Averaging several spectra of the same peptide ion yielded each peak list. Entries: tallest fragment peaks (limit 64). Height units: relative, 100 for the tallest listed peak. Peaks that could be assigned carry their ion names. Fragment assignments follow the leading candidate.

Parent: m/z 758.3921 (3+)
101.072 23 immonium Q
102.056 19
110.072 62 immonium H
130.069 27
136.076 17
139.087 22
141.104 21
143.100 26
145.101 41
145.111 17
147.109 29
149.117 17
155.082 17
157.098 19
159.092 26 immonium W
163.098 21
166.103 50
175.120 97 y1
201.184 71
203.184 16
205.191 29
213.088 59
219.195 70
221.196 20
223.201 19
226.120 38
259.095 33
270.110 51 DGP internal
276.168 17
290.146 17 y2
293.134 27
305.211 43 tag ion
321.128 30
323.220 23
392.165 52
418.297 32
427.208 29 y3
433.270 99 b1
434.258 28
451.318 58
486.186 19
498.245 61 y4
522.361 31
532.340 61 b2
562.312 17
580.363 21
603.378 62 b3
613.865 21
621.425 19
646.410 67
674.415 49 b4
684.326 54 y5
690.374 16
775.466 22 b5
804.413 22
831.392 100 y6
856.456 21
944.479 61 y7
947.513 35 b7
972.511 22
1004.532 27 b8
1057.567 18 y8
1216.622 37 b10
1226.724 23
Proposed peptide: [+304.2054]-QVAATGDGPDIIFWAHDR - near certain
Theoretical neutral mass: 2272.1543 Da
Explained intensity: 45%
Protein: Maltose/maltodextrin-binding periplasmic protein (malE, P0AEX9)
Residues: 75-92
Taxon: Escherichia coli
Order taken from the database: G6-D7, P9-D10

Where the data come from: The sample was taken from Escherichia coli. The peptide ions were fragmented by HCD.